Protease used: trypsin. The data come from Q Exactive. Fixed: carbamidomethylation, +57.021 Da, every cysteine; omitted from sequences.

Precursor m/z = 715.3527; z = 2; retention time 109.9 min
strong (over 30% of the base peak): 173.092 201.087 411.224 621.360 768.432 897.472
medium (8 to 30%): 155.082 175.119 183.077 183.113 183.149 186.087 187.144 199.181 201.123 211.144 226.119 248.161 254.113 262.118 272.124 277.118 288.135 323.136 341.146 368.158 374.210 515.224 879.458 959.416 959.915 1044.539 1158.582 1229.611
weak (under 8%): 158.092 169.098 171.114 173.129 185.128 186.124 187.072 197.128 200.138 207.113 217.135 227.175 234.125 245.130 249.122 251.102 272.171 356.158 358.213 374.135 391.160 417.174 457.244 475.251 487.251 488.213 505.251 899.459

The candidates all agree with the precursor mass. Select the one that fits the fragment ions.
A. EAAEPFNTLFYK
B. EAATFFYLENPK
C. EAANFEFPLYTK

C: EAANFEFPLYTK.

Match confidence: secure, 99%
Fragment assignments: y2 248.161, y3 411.224, y5 621.360, y6 768.432, y7 897.472, y8 1044.539, y9 1158.582, y10 1229.611, b2 201.087, b3 272.124, y7-H2O 879.458, b2-H2O 183.077, b3-H2O 254.113, b4-H2O 368.158, b5-H2O 515.224, a2 173.092, internal AN-CO 158.092, internal PL-CO 183.149, internal AN 186.087, internal PL 211.144, internal FP-CO 217.135, internal NF-CO 234.125, internal FP 245.130, internal FE-CO 249.122, internal NF 262.118, internal FE 277.118, internal FPL 358.213, internal PLY 374.210, internal NFE 391.160, internal PLYT 475.251, internal EFPL 487.251